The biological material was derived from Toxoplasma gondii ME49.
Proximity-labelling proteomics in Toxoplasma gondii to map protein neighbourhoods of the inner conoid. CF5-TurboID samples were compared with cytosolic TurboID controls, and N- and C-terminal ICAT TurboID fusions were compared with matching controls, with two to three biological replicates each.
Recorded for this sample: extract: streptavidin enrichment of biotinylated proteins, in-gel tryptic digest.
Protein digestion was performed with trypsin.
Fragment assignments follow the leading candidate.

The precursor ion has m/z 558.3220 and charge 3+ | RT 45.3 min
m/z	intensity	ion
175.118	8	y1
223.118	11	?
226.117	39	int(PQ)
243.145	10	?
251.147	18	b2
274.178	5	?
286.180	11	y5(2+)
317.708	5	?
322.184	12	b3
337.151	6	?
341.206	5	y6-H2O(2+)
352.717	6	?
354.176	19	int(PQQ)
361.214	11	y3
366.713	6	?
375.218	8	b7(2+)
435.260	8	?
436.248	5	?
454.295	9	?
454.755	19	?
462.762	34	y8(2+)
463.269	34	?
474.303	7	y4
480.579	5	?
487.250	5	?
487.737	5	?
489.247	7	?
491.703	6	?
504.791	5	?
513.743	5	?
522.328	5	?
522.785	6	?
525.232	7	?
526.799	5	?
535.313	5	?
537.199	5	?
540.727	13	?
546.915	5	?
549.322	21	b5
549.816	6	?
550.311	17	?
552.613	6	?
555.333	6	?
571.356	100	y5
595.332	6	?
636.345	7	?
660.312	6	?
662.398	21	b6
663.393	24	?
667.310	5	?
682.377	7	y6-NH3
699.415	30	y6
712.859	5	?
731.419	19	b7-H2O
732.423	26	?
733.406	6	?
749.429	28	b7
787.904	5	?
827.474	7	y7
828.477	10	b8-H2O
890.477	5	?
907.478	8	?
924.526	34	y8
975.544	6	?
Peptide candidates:
#1 LHALNLSPQQPLSVR [high, 99%]
Modified residues: none
Theoretical neutral mass: 1671.9420 Da
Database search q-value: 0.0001
Protein: Uncharacterized protein (TGME49_220520, S8F5N7)
Protein positions: 1433-1447
Organism: Toxoplasma gondii
Precursor neutral mass: 1671.944 Da
Order not shown by the fragments: L1-H2, L4-N5, S13-V14